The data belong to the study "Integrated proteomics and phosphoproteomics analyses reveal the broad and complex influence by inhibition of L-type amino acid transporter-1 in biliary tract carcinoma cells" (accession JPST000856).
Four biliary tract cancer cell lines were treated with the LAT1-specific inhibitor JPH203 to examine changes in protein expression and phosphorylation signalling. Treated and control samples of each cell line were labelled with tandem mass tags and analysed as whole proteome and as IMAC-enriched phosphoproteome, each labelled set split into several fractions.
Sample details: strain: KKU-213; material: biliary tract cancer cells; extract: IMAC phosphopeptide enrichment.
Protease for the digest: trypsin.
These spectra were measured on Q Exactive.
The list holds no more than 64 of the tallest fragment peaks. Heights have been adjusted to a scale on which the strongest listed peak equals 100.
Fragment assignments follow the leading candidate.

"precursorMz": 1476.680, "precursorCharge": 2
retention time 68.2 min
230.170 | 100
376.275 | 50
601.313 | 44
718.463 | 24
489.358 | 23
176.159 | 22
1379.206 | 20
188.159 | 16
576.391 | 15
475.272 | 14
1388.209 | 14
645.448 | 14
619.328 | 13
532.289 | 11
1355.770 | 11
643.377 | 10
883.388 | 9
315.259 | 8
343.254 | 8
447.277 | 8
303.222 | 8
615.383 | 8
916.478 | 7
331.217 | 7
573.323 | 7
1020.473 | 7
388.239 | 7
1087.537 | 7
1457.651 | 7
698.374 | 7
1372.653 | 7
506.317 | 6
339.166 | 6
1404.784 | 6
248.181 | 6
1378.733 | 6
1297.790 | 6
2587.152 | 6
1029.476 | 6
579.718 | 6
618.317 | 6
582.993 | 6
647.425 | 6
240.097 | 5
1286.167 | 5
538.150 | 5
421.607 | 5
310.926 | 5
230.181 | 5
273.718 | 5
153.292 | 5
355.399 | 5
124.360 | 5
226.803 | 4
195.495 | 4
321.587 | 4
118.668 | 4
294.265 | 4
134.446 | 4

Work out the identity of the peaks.
376.28 [y1]; 489.36 [y2]; 576.39 [y3]; 647.43 [y4]; 718.46 [y5]; 331.22 [b1]; 388.24 [b2]; 475.27 [b3]; 532.29 [b4]; 601.31 [b5-H3PO4]; 916.48 [b8-H3PO4]; 1087.54 [b10-H3PO4]; 303.22 [a1]; 447.28 [a3]; 230.17 [tag ion]

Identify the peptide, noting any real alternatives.
[TMT6plex]-TGSGS[Phospho]PFAGNS[Phospho]PAREGEQDAASLK[TMT6plex], 0.99

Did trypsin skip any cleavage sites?
Uncut after R14; total 1.